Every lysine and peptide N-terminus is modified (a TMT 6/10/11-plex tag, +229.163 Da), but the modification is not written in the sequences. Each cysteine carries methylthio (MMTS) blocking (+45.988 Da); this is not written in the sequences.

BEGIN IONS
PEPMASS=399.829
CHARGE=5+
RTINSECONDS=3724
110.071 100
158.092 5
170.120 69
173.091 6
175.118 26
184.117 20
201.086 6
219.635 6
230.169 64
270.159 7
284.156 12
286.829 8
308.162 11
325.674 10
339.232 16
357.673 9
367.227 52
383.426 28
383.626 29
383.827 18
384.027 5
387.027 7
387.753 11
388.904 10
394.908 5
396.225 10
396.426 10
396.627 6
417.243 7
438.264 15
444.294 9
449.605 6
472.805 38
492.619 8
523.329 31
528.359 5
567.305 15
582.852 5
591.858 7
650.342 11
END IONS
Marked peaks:
mz,ion
175.118,y1+ +R
417.243,y3+ +LE
387.753,y4++ +K
444.294,y5++ +L
472.805,y6++ +G
523.329,y7++ +T
591.858,y8++ +H
394.908,y8+++
367.227,b1+ +H
184.117,b1++
438.264,b2+ +A
219.635,b2++
567.305,b3+ +E
284.156,b3++
357.673,b4++ +M[Oxidation]
158.092,y1-NH3+
582.852,y8-H2O++
650.342,b4-CH4SO+
339.232,a1+
387.027,prec-CH4SO^5
396.225,prec-H2O^5
396.426,prec-NH3^5
173.091,internal AE-CO
201.086,internal AE
110.071,immonium H
230.169,intact tag
396.627,prec-NH3^5 isotope
ID: HAEM[Oxidation]VHTGLKLER
Match confidence: confident
Modifications: oxidation on M4; Matched intensity: 70%; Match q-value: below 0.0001; Measured neutral mass: 1994.109 Da

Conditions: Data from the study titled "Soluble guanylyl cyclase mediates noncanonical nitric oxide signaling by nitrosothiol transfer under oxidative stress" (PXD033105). Species listed for the study: Mus musculus and Rattus norvegicus. Enzymatic digestion was performed using trypsin. Source instrument: Q Exactive HF.